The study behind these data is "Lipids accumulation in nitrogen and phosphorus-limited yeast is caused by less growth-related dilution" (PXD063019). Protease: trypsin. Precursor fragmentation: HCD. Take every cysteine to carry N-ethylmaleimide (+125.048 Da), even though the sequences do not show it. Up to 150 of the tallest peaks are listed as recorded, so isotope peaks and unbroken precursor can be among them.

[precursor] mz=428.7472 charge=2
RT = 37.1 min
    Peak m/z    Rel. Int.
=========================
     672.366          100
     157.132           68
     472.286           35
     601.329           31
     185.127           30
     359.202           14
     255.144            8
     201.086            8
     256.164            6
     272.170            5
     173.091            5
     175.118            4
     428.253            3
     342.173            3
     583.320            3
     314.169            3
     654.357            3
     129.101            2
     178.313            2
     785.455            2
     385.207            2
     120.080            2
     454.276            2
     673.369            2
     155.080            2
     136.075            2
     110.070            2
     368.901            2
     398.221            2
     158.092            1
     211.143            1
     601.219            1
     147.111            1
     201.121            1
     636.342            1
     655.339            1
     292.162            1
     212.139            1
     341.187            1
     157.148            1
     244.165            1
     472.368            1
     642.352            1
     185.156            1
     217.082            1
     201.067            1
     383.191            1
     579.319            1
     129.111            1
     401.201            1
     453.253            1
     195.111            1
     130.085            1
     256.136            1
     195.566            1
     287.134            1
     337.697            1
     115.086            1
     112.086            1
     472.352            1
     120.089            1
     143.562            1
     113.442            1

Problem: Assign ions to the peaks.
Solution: y1 = 175.118, y2 = 272.170, y3 = 359.202, y4 = 472.286, y5 = 601.329, y6 = 672.366, y7 = 785.455, b2 = 185.127, b3 = 256.164, b4 = 385.207, y1-17 = 158.092, y2-17 = 255.144, y3-17 = 342.173, y4-18 = 454.276, y5-18 = 583.320, y5-18^2+ = 292.162, y6-18 = 654.357, y6-17 = 655.339, a2 = 157.132, int(AE-28) = 173.091, int(AE) = 201.086, int(LS) = 201.121, int(LAE) = 314.169, int(AELS) = 401.201, immonium R-17 = 112.086, y6 isotope = 673.369

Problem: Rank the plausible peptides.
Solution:
#1 ALAELSPR: 99%

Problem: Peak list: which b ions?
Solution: b2, b3 and b4.